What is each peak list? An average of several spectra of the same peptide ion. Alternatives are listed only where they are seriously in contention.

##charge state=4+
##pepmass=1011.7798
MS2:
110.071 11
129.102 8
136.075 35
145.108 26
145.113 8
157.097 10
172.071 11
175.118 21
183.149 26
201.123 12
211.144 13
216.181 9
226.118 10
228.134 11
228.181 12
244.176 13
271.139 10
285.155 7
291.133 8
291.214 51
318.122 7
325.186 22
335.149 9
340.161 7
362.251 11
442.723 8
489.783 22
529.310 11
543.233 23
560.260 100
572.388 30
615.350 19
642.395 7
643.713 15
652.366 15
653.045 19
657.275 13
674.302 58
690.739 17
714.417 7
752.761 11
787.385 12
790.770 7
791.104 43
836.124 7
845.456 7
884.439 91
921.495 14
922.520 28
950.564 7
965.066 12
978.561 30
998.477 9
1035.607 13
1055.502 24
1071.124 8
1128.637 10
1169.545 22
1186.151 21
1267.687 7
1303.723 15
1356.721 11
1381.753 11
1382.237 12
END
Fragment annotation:
m/z 175.118: y1 +R
m/z 335.149: y2 +C(+57.02)
m/z 560.260: y4 +PQ
m/z 674.302: y5 +N
m/z 787.385: y6 +I
m/z 884.439: y7 +P
m/z 442.723: y7^2+
m/z 998.477: y8 +N
m/z 1055.502: y9 +G
m/z 1169.545: y10 +N
m/z 244.176: b1 +(+144.10)-V
m/z 978.561: b7
m/z 489.783: b7^2+
m/z 1303.723: b10 +PID
m/z 652.366: b10^2+
m/z 922.520: b14^2+
m/z 615.350: b14^3+
m/z 653.045: b15^3+ +I
m/z 1035.607: b16^2+ +L
m/z 690.739: b16^3+
m/z 1071.124: b17^2+ +A
m/z 714.417: b17^3+
m/z 1128.637: b18^2+ +D
m/z 752.761: b18^3+
m/z 1186.151: b19^2+ +D
m/z 791.104: b19^3+
m/z 1267.687: b20^2+ +Y
m/z 845.456: b20^3+
m/z 921.495: b22^3+ +LD
m/z 318.122: y2-NH3
m/z 543.233: y4-NH3
m/z 657.275: y5-NH3
m/z 529.310: b8-H2O^2+
m/z 216.181: a1
m/z 950.564: a7
m/z 172.071: int. NG
m/z 183.149: int. PI-CO
m/z 211.144: int. PI
m/z 226.118: int. PQ
m/z 228.134: int. NI
m/z 285.155: int. ING
m/z 325.186: int. PNI
m/z 340.161: int. NPQ
m/z 136.075: immonium Y
m/z 145.108: whole tag
Sequence: (+144.10)-VFNGSGK(+144.10)PIDK(+144.10)GPNILADDYLDINGNPINPQC(+57.02)R
Conf.: 99%
Modifications: an iTRAQ 4-plex tag on the N-terminus, an iTRAQ 4-plex tag on K7, an iTRAQ 4-plex tag on K11 and carbamidomethylation on C32
Theoretical neutral mass: 4043.0900 Da
Matched intensity: 78%
Cleavages seen: 20 of 32

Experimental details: The analysed material came from Plasmodium falciparum. Ion dissociation was performed by HCD.